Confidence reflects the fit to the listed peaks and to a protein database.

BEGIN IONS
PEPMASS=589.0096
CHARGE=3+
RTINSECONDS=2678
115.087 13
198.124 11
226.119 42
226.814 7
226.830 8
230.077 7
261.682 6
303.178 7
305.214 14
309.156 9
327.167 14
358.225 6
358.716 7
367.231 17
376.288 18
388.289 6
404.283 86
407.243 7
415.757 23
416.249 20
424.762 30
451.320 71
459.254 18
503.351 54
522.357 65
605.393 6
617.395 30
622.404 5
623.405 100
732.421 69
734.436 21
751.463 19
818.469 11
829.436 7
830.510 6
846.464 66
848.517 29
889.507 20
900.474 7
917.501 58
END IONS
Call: [+304.2071]-VVNDNAPQTAK[+304.2071] (almost certain, 99%)
Modifications: a TMTpro tag on the N-terminus and a TMTpro tag on K11; Formula: C64[13C]14H131N17[15N]4O24; Calculated mass: 1764.0027 Da; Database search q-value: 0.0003; Stretches of unproven order: none
Ions assigned:
- int(PQ-CO), 198.124
- int(PQ), 226.119
- int(ND), 230.077
- y2^2, 261.682
- whole tag, 305.214
- int(PQT-H2O), 309.156
- int(PQT), 327.167
- y4-H2O^2, 367.231
- a1, 376.288
- b1, 404.283
- y5-H2O^2, 415.757
- y5-NH3^2, 416.249
- y5^2, 424.762
- y1, 451.320
- b2, 503.351
- y2, 522.357
- y3-H2O, 605.393
- b3, 617.395
- y3, 623.405
- b4, 732.421
- y4-NH3, 734.436
- y4, 751.463
- a5, 818.469
- b5-NH3, 829.436
- y5-H2O, 830.510
- b5, 846.464
- y5, 848.517
- a6, 889.507
- b6-NH3, 900.474
- b6, 917.501

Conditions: The digest was prepared with trypsin. Mass spectrometer: Orbitrap Fusion Lumos.